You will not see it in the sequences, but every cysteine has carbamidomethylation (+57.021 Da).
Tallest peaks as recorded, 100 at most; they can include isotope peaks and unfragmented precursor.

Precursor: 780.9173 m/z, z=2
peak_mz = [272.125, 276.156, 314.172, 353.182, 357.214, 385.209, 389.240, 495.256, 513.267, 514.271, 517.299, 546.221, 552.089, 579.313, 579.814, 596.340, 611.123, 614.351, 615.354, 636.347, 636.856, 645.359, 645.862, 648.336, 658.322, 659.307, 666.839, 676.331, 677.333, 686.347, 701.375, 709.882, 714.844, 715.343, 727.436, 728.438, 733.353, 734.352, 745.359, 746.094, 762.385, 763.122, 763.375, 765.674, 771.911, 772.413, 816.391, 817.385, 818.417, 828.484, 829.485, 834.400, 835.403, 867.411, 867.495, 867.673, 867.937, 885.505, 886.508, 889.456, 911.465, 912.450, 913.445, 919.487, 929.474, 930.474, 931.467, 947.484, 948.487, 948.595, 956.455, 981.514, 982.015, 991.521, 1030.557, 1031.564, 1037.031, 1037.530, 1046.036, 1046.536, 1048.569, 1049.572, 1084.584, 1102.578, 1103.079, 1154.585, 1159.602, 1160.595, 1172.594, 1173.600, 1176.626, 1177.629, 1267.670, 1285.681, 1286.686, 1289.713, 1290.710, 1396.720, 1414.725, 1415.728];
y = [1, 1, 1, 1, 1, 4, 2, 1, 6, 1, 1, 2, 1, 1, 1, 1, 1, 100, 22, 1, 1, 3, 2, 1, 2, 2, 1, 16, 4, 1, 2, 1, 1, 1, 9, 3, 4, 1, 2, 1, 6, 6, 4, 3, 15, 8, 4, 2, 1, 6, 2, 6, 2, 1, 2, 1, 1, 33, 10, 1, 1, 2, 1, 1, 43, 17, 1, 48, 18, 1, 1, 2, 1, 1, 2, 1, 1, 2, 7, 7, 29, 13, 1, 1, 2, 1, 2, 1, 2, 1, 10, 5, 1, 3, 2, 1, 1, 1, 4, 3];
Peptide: AAELQYGTIPQLEK (secure)
Modifications: none
Molecular formula: C70H113N17O23
Calculated mass: 1559.8195 Da
Mass error: +0.3 ppm
Backbone bonds with an ion: 12 of 13
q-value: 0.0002
From protein: Chaperone protein ClpB (clpB, Q99VB5)
Protein's organism: Staphylococcus aureus
Observed mass: 1559.820 Da
Peak labels:
m/z 614.351: y5
m/z 947.484: b9
m/z 929.474: b9-H2O
m/z 885.505: y8
m/z 1048.569: y9
m/z 615.354: y5 M+1
m/z 948.487: b9 M+1
m/z 930.474: b9-H2O M+1
m/z 676.331: b6
m/z 771.911: p-H2O++
m/z 1049.572: y9 M+1
m/z 1176.626: y10
m/z 886.508: y8 M+1
m/z 727.436: y6
m/z 772.413: p-H2O++ M+1
m/z 834.400: b8
m/z 513.267: b5
m/z 828.484: y7
m/z 1177.629: y10 M+1
m/z 1414.725: b13
m/z 733.353: b7
m/z 385.209: b4
m/z 816.391: b8-H2O
m/z 677.333: b6 M+1
m/z 1285.681: b12
m/z 1415.728: b13 M+1
m/z 728.438: y6 M+1
m/z 645.359: y11++
m/z 1030.557: y9-H2O
m/z 1172.594: b11
m/z 389.240: y3
m/z 701.375: y12-NH3++
m/z 1286.686: b12 M+1
m/z 867.495: y8-H2O
m/z 659.307: b6-NH3
m/z 835.403: b8 M+1
m/z 1159.602: y10-NH3
m/z 645.862: y11++ M+1
m/z 829.485: y7 M+1
m/z 658.322: b6-H2O
m/z 709.882: y12++
m/z 1289.713: y11
m/z 1031.564: y9-H2O M+1
m/z 276.156: y2
m/z 1154.585: b11-H2O
m/z 596.340: y5-H2O
m/z 272.125: b3
m/z 919.487: a9
m/z 1267.670: b12-H2O
m/z 1396.720: b13-H2O
m/z 357.214: a4
m/z 495.256: b5-H2O
m/z 1173.600: b11 M+1
m/z 517.299: y4
m/z 514.271: b5 M+1
m/z 1290.710: y11 M+1
m/z 314.172: int AEL
m/z 648.336: a6
m/z 734.352: b7 M+1

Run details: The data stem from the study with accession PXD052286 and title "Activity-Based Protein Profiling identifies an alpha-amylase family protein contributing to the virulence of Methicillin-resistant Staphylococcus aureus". Derived from Staphylococcus aureus. Sample details: strain: USA300 JE2; material: cells; medium: tryptic soy agar with 100 mM MgCl2; time: 24 h growth; extract: streptavidin enrichment of probe-labelled proteins. The proteins had been digested by trypsin. Run on LTQ Orbitrap, fragmented with CID.